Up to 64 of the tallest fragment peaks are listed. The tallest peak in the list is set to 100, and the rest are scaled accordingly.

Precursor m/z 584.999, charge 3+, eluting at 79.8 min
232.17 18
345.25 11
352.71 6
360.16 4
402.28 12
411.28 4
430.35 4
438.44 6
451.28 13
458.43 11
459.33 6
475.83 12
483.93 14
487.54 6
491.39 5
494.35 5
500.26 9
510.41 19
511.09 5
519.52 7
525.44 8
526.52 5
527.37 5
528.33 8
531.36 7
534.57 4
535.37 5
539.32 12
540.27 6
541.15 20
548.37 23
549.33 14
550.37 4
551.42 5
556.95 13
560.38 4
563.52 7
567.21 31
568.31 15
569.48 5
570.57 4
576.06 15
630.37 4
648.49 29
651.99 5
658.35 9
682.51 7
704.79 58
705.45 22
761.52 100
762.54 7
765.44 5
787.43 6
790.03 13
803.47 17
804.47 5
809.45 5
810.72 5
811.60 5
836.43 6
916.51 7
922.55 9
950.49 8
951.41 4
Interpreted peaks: 232.17 is y2 +GR, 345.25 is y3 +L, 458.43 is y4 +L, 658.35 is y6 +AE, 787.43 is y7 +E, 950.49 is y8 +Y, 475.83 is y8²⁺, 525.44 is y9²⁺ +V, 803.47 is b5, 483.93 is b6²⁺ +Y, 548.37 is b7²⁺ +E, 648.49 is b9²⁺ +AE, 704.79 is b10²⁺ +L, 761.52 is b11²⁺ +L, 790.03 is b12²⁺ +G, 539.32 is b7-H2O²⁺, 804.47 is b5 iso1, 951.41 is y8 iso1
What it could be:
1) (+304.21)-ANTLVYEAELLGR [99%]
Modified residues: a TMTpro tag on the N-terminus; Elemental formula: C72[13C]7H130N18[15N]2O24; Intensity explained: 49%; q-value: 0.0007; Source protein: DENN domain-containing protein 4B (DENND4B, O75064); Protein positions: 206-218; Observed mass: 1751.975 Da; Stretches of unproven order: A1-L4, A8-E9

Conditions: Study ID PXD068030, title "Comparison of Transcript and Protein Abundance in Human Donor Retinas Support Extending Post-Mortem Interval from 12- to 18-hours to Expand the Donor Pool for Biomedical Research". The sample originates from Homo sapiens. Sample conditions: material: retina (macular punch inferior to fovea); mixed in multiplex: post-mortem interval 12 h and 18 h, 7 donors; fraction: high pH fraction 22% acetonitrile. The digest was prepared with trypsin. Setup: Orbitrap Eclipse, CID. Expect fragment mass errors of up to 0.5 m/z.